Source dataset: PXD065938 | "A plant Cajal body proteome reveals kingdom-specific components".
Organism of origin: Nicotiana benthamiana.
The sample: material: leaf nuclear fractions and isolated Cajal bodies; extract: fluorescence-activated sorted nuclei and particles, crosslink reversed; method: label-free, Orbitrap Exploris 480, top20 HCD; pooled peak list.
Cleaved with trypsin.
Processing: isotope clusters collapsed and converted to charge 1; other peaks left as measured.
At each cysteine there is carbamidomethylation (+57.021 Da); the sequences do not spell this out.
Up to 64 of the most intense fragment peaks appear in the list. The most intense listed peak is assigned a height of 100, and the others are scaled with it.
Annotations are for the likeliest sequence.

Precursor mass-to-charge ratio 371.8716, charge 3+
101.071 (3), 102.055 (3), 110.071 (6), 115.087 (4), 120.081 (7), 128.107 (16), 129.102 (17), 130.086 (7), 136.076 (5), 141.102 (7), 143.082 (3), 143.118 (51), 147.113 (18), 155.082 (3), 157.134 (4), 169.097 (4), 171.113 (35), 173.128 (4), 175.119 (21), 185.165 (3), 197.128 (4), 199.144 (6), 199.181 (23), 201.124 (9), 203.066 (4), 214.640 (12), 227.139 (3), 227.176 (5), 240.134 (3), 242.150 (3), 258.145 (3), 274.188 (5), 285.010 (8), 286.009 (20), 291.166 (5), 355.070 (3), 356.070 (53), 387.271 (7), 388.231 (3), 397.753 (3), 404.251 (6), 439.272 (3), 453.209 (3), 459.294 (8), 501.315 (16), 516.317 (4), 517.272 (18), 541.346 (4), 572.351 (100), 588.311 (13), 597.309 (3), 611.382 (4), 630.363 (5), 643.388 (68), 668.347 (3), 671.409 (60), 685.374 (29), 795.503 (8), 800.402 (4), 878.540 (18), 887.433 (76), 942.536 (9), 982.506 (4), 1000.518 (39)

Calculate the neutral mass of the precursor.
The calculation (m/z − 1.00728) × 3 returns 1112.593 Da.

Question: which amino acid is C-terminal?
Arginine (R)

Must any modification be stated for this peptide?
No, none.

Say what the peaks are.
y1 +R = 175.119; y3++ +RP = 214.640; y6 +AAD = 685.374; y7 +D = 800.402; y8 +S = 887.433; y9 +L = 1000.518; b2 +LL = 227.176; y5-NH3 = 597.309; y6-NH3 = 668.347; y9-H2O = 982.506; a2 = 199.181

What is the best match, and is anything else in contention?
LLSDAADRPR, high

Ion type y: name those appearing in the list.
y1, y3, y6, y7, y8 and y9.

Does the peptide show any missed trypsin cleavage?
Zero missed sites.

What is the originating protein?
E3 ubiquitin-protein ligase HOS1 (LOC104217582, A0A1U7VW42, Nicotiana sylvestris), residues 884 to 893; it is shared, with other genes numbering 7.